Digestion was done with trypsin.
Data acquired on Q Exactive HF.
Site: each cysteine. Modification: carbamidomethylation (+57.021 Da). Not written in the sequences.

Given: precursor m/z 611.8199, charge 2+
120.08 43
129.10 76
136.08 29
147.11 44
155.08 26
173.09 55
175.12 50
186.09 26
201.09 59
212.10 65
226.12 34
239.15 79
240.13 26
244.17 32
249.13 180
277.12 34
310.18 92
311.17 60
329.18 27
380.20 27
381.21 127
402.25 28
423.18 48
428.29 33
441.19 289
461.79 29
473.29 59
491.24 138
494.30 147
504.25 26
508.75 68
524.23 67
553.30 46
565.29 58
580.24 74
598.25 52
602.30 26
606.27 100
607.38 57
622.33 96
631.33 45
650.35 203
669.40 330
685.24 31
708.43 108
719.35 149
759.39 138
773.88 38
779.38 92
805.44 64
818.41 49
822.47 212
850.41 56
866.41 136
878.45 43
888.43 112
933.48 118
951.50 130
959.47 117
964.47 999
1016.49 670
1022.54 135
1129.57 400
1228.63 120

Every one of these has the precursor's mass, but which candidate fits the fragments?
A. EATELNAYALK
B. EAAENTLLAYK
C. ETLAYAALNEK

Select B (EAAENTLLAYK).

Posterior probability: 0.99
Interpreted peaks:
822.47 → y7
494.30 → y4
1022.54 → y9
951.50 → y8
381.21 → y3
708.43 → y6
310.18 → y2
129.10 → y1-H2O
805.44 → y7-NH3
201.09 → b2
607.38 → y5
173.09 → a2
598.25 → b6-H2O
147.11 → y1
136.08 → Imm-Y